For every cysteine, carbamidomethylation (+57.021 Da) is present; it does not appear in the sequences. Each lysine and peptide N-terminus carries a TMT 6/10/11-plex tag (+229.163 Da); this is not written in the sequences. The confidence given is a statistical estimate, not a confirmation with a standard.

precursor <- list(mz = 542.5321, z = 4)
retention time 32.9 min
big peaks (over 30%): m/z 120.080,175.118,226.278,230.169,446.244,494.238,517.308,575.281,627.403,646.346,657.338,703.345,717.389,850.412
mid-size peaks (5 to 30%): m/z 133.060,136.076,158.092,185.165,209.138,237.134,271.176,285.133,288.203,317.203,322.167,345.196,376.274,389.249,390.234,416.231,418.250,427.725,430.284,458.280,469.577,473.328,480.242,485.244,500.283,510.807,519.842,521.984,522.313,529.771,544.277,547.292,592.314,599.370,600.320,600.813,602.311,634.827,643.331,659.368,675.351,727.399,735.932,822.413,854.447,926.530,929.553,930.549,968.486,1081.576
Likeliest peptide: SEEQFHVINHAEQTLR [0.99]
Mods: only the fixed ones
Molecular formula: C91[13C]4H148N27[15N]O30
Monoisotopic mass: 2166.1021 Da
Explained intensity: 65%
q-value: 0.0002
Measured neutral mass: 2166.099 Da
Fragment assignments: 120.08 -> imm F | 158.09 -> y1-17 | 175.12 -> y1 | 209.14 -> internal-HV-28 | 230.17 -> cleaved tag | 237.13 -> internal-HV | 271.18 -> y2-17 | 285.13 -> internal-FH | 288.20 -> y2 | 317.20 -> b1 | 389.25 -> y3 | 418.25 -> a2 | 427.73 -> y7(2+) | 446.24 -> b2 | 494.24 -> b6(2+) | 500.28 -> y4-17 | 517.31 -> y4 | 547.29 -> a3 | 575.28 -> b3 | 600.32 -> b8(2+) | 646.35 -> y5 | 657.34 -> b9(2+) | 675.35 -> a4 | 703.35 -> b4 | 717.39 -> y6 | 822.41 -> a5 | 850.41 -> b5 | 854.45 -> y7 | 968.49 -> y8 | 1081.58 -> y9

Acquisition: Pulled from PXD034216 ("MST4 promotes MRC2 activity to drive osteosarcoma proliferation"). Sample: Homo sapiens. Sample conditions: strain: SaOS-2; material: osteosarcoma cells; tmt mix: MST4 overexpression and empty vector control, three replicates each. enzyme=trypsin. MS instrument: Orbitrap Fusion | fragmentation: HCD.